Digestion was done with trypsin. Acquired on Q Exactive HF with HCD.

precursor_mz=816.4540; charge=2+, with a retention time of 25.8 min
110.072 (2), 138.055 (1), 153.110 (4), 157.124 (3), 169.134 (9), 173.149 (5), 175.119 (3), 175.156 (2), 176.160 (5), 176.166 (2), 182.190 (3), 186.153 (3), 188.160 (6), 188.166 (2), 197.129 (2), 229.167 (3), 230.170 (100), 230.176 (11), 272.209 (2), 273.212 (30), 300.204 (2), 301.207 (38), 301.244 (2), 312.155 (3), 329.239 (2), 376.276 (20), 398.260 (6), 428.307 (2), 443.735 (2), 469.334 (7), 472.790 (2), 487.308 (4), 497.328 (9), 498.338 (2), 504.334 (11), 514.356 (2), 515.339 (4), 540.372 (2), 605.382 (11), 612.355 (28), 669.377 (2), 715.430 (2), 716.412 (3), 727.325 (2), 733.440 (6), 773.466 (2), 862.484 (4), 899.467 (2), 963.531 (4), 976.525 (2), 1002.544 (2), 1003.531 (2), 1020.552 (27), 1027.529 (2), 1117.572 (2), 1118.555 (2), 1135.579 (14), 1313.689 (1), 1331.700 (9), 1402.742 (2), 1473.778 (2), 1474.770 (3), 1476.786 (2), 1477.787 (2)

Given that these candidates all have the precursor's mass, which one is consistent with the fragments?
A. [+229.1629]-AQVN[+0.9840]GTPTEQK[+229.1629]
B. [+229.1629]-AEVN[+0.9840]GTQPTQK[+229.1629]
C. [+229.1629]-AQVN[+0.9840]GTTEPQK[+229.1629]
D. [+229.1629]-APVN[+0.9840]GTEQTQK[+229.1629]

Candidate D: [+229.1629]-APVN[+0.9840]GTEQTQK[+229.1629].

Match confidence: 0.99
Matched peaks: {"169.134": "int. PV-CO", "197.129": "int. PV", "230.170": "tag ion", "273.212": "a1+", "301.207": "b1+", "312.155": "int. PVN[+0.9840]", "376.276": "y1+", "398.260": "b2+", "469.334": "a3+", "487.308": "y2-NH3+", "497.328": "b3+", "504.334": "y2+", "605.382": "y3+", "612.355": "b4+", "669.377": "b5+", "715.430": "y4-H2O+", "716.412": "y4-NH3+", "733.440": "y4+", "862.484": "y5+", "899.467": "b7+", "963.531": "y6+", "1002.544": "y7-H2O+", "1003.531": "y7-NH3+", "1020.552": "y7+", "1027.529": "b8+", "1117.572": "y8-H2O+", "1118.555": "y8-NH3+", "1135.579": "y8+", "1313.689": "y10-H2O+", "1331.700": "y10+"}